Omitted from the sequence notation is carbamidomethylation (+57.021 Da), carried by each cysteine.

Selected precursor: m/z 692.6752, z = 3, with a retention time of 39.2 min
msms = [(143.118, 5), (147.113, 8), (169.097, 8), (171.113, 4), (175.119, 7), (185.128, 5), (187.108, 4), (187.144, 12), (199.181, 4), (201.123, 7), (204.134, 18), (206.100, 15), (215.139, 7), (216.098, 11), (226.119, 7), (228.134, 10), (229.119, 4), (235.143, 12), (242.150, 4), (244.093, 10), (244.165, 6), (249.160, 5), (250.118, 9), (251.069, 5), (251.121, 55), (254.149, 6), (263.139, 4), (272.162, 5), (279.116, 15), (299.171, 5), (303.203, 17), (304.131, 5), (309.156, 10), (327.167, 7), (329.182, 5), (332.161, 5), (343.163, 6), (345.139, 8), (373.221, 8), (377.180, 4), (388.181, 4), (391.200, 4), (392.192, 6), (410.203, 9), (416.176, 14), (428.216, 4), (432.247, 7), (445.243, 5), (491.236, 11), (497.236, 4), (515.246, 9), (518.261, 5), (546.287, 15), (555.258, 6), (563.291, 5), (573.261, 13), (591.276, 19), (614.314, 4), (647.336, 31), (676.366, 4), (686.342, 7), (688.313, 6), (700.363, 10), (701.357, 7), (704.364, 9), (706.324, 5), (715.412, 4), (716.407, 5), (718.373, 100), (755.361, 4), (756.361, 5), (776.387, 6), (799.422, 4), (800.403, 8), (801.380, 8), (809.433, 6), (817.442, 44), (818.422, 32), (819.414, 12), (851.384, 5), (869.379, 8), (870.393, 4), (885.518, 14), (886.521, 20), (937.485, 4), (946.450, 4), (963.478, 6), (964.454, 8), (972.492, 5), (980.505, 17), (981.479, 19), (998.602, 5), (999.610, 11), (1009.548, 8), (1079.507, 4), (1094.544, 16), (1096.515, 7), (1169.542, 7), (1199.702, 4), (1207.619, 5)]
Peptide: MFPAGTTYLNYVATNEVGK (firm)
Modified residues: none
Elemental formula: C94H142N22O29S
Theoretical neutral mass: 2075.0034 Da
Precursor mass error: +0.2 ppm
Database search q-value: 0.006
From protein: Uncharacterized protein (pdam_00023982, A0A3M6UMP9)
Order not fixed by the main ion series: M1-F2, P3-T7
Fragment annotation:
internal VA-CO	143.118
y1	147.113
internal PA	169.097
internal VA	171.113
y2-NH3	187.108
internal EV-CO	201.123
y2	204.134
internal TN	216.098
internal PAG	226.119
internal LN	228.134
internal EV	229.119
internal YV-CO	235.143
internal NE	244.093
a2	251.121
internal VAT-H2O	254.149
internal YV	263.139
internal VAT	272.162
b2	279.116
y3	303.203
internal PAGT	327.167
internal NEV	343.163
internal TNE	345.139
internal NYV	377.180
internal YLN	391.200
internal ATNE	416.176
internal PAGTT	428.216
y4	432.247
y5	546.287
internal PAGTTY	591.276
y6	647.336
b7-H2O	688.313
y7-H2O	700.363
b7	706.324
y7	718.373
y8	817.442
b8-H2O	851.384
b8	869.379
y9-NH3	963.478
b9-H2O	964.454
y9	980.505
y10	1094.544
b10	1096.515

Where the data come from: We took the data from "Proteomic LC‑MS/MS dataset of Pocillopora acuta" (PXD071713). The sample was taken from Pocillopora acuta. Experimental condition: material: whole larvae (pool of 10); time: stage 4 settler. The proteins had been digested by trypsin. Fragment spectra were generated by HCD and measured on Q Exactive HF.